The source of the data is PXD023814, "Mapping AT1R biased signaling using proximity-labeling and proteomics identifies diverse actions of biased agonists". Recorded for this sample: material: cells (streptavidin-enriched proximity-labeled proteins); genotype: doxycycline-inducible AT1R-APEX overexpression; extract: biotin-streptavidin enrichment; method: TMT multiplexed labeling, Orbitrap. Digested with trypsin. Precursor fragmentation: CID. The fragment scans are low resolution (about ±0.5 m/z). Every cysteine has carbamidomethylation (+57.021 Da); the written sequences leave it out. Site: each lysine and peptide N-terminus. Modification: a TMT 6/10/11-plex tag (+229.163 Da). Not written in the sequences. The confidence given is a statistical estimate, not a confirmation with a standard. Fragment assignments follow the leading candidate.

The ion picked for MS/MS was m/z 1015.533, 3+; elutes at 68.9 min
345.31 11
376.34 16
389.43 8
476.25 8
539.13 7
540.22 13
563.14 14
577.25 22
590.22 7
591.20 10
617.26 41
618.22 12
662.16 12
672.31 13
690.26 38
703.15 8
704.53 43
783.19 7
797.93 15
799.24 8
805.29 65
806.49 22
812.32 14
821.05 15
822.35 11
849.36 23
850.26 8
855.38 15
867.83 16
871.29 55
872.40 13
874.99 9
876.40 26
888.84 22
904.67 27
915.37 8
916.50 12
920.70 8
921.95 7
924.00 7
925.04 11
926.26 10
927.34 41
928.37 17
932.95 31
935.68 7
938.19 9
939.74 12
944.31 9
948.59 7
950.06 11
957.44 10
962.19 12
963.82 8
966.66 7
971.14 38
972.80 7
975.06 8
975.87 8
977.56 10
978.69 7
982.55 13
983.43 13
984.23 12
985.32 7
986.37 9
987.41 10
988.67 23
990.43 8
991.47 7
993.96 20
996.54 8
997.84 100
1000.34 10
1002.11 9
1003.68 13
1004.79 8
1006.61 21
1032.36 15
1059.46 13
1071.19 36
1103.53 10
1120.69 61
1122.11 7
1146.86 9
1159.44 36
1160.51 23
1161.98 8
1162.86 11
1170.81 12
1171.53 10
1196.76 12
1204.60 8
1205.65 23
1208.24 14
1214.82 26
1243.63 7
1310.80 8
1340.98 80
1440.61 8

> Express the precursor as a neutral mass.
The calculation (m/z − 1.00728) × 3 returns 3043.577 Da.

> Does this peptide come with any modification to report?
No modifications to list.

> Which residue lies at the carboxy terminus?
That is lysine (K).

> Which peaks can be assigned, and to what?
376.34 (y(1)) | 617.26 (y(4)) | 704.53 (y(5)) | 805.29 (y(6)) | 1032.36 (y(8)) | 1103.53 (y(9)) | 1204.60 (y(10)) | 1059.46 (y(18)^2) | 563.14 (b(3)) | 927.34 (b(6)) | 577.25 (b(8)^2) | 797.93 (b(12)^2) | 855.38 (b(13)^2) | 971.14 (b(15)^2) | 1071.19 (b(17)^2) | 1120.69 (b(18)^2) | 1214.82 (b(20)^2) | 997.84 (b(16)-H2O^2) | 1161.98 (b(19)-H2O^2) | 1205.65 (b(20)-H2O^2) | 618.22 (y(4)+i) | 806.49 (y(6)+i) | 928.37 (b(6)+i)

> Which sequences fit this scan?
{"FADQHVPEISIQDMTAQVTSPSGK": 0.99}

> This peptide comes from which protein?
Isoform 3 of Filamin-A (FLNA, P21333-3), residues 2120 to 2143.

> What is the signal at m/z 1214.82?
The signal at m/z 1214.82 corresponds to b(20)^2, namely the first 20 residues (FADQHVPEISIQDMTAQVTS), charge 2+.

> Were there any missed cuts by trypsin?
None.

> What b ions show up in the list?
b3, b6, b8, b12, b13, b15, b17, b18 and b20.